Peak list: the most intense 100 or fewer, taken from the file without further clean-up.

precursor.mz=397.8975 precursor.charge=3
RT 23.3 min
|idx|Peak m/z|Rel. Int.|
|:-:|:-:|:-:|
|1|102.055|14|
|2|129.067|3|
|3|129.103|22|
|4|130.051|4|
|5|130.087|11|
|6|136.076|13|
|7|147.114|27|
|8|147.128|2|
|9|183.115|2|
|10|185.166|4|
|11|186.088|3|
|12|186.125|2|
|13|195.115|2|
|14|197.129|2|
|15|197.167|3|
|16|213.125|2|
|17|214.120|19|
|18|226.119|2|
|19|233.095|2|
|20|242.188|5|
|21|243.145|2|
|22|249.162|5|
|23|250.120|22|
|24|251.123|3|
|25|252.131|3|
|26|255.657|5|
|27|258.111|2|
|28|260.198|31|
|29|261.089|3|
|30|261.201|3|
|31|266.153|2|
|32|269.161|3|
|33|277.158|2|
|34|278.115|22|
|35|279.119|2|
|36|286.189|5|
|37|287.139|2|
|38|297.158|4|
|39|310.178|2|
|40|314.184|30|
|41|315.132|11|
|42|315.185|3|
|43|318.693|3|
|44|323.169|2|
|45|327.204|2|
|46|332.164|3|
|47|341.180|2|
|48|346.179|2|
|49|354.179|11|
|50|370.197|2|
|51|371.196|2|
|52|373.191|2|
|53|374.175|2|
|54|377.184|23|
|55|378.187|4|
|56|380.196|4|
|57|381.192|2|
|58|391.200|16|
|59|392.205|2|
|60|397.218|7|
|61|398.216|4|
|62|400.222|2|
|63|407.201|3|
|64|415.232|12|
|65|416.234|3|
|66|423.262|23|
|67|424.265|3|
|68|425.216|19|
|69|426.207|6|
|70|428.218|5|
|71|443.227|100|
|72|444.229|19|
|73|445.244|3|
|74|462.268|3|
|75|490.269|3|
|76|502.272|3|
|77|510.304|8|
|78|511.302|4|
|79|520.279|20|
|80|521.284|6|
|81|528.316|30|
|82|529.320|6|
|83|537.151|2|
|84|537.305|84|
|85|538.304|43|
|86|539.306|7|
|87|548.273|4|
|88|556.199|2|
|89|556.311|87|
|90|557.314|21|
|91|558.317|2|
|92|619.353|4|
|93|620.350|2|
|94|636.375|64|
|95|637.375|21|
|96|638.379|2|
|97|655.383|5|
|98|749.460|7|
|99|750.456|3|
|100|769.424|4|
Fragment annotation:
imm. E 102.06
int. GA 129.07
y1-18 129.10
y1-17 130.09
imm. Y 136.08
y1 147.11
int. GGA 186.09
b2 186.13
int. VN 214.12
b3-17 226.12
y2-18 242.19
b3 243.15
int. YL-28 249.16
int. NY-28 250.12
int. NY-28+i 251.12
int. GAE 258.11
y2 260.20
y2+i 261.20
int. YL 277.16
int. NY 278.12
int. NY+i 279.12
a4 286.19
b4-17 297.16
y5-17^2 310.18
b4 314.18
int. GGAE 315.13
b4+i 315.19
y5^2 318.69
int. IVN 327.20
int. GAEI 371.20
int. VNY 377.18
int. VNY+i 378.19
int. NYL 391.20
int. NYL+i 392.21
a5 415.23
a5+i 416.23
y3 423.26
y3+i 424.27
b5-18 425.22
b5 443.23
b5+i 444.23
int. IVNY 490.27
y4-17 520.28
y4-17+i 521.28
a6 528.32
a6+i 529.32
y4 537.31
y4+i 538.30
y4+2i 539.31
b6 556.31
b6+i 557.31
b6+2i 558.32
y5-17 619.35
y5 636.38
y5+i 637.38
y5+2i 638.38
b7 655.38
y6 749.46
b8 769.42
Top hit: KGGAEIVNYLK
ID confidence: 0.99
Modifications: none
Chemical formula: C54H90N14O16
Monoisotopic mass: 1190.6659 Da
Cleavages seen: 9 of 10
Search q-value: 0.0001
Neutral mass: 1190.671 Da
Order not shown by the fragments: K1-G2

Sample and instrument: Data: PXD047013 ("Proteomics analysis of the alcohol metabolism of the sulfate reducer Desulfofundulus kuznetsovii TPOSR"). Sampled organism(s): Desulfofundulus sp. TPOSR. Recorded for this sample: strain: TPOSR (DSM 110707); genome: GCF_011393055.1; material: cells; treatment: lactate (20 mM) as electron donor; time: mid-exponential phase. The proteins underwent trypsin digestion. The instrument was Orbitrap Exploris 480, and the fragmentation method was HCD.